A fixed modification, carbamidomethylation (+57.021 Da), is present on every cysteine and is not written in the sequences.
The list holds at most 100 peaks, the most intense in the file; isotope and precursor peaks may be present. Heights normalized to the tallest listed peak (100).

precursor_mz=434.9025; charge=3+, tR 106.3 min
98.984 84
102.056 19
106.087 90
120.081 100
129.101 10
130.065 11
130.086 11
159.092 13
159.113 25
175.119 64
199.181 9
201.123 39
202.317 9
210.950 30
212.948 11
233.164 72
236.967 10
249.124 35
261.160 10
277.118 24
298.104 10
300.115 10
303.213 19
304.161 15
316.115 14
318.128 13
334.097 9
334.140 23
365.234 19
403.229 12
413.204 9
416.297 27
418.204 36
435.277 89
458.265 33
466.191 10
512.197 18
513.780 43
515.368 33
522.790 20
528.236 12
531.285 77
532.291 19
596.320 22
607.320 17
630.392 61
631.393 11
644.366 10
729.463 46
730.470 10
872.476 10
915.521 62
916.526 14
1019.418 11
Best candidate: DLTTDLIINER
Reliability: 0.99
Runners-up: none
PTMs: none | Chemical formula: C55H95N15O21 | Calculated mass: 1301.6827 Da | Precursor error: +2.3 ppm | Intensity explained: 20% | Bonds covered: 6 of 10 | Observed mass: 1301.686 Da
Fragment assignments: 102.056 imm E | 175.119 y1 | 201.123 a2 | 304.161 y2 | 413.204 b4-H2O | 418.204 y3 | 528.236 b5-H2O | 531.285 y4 | 532.291 y4+i | 644.366 y5 | 872.476 y7

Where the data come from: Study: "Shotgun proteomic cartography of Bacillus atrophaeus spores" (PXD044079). The origin of the sample is Bacillus atrophaeus ATCC 9372. Experimental condition: strain: ATCC 9372; material: spores; extract: SDS-PAGE single band, trypsin digest. Proteins were digested with trypsin. Run on Q Exactive HF.